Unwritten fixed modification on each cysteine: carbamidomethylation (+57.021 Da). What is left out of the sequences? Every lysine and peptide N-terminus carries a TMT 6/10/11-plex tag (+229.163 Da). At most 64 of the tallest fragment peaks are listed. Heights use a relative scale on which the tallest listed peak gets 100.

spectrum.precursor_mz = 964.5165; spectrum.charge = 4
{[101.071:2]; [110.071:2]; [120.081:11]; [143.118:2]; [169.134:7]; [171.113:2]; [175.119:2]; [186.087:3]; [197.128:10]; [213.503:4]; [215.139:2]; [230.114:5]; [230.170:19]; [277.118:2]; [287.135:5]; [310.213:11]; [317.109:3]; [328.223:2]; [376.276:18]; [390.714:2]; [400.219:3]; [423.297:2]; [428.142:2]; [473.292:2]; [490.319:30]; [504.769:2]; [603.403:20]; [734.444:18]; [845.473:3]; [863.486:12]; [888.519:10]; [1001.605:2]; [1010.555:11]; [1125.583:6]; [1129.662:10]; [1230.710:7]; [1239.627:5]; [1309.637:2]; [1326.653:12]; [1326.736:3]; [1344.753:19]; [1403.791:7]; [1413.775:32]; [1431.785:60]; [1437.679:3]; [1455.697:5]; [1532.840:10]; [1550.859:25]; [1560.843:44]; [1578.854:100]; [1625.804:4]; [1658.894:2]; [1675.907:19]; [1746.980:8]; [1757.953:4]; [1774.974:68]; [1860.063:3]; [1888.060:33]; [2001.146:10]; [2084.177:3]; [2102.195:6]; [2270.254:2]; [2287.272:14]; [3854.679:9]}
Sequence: GKEDLQTNSFPVLLTQGLESNDFEMLNK
Posterior probability: 0.99
Theoretical neutral mass: 3854.0380 Da | Explained intensity: 96% | Backbone bonds with an ion: 24 of 27 | Protein: WD repeat-containing protein 43 (WDR43, Q15061) | Location: 453-480 | Species: Homo sapiens | Measured neutral mass: 3854.037 Da
Identified fragments: 1578.854 is b10; 1774.974 is b12; 1431.785 is b9; 1560.843 is b10-H2O; 1888.060 is b13; 1413.775 is b9-H2O; 490.319 is y2; 1550.859 is a10; 603.403 is y3; 230.170 is cleaved tag; 1344.753 is b8; 1675.907 is b11; 376.276 is y1; 734.444 is y4; 2287.272 is b17; 1326.653 is y9; 863.486 is y5; 1010.555 is y6; 310.213 is int(PVL); 120.081 is imm(F); 197.128 is int(PV); 888.519 is b4; 1129.662 is b6; 2001.146 is b14; 1746.980 is a12; 169.134 is int(PV-CO); 1230.710 is b7; 1403.791 is a9; 1125.583 is y7; 2102.195 is b15; 287.135 is int(TQG); 230.114 is int(QT); 1455.697 is y10; 1239.627 is y8; 1757.953 is b12-NH3; 1625.804 is y12; 1437.679 is y10-H2O; 845.473 is y5-H2O; 400.219 is int(LTQG); 2084.177 is b15-H2O; 1860.063 is a13; 186.087 is int(QG); 1326.736 is b8-H2O; 317.109 is int(SND); 1309.637 is y9-NH3; 1001.605 is b5; 473.292 is y2-NH3; 277.118 is int(FE); 171.113 is int(GL); 423.297 is int(PVLL); 1658.894 is b11-NH3; 2270.254 is b17-NH3; 215.139 is int(LT); 143.118 is int(GL-CO); 101.071 is imm(Q); 328.223 is int(LLT)

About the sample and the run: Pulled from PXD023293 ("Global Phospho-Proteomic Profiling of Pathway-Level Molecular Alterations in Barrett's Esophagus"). The sample was prepared from Homo sapiens. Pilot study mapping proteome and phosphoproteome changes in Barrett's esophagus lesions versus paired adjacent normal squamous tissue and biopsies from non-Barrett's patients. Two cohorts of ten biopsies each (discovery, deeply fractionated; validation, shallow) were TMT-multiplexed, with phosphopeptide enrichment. The sample: material: esophageal biopsy; multiplexed: Barrett's esophagus, paired adjacent normal and non-Barrett's control biopsies. Cleaved with trypsin. Tandem mass spectra were obtained on Q Exactive HF-X. Multiply charged fragments may be listed at their singly charged m/z, since the data were charge-deconvoluted.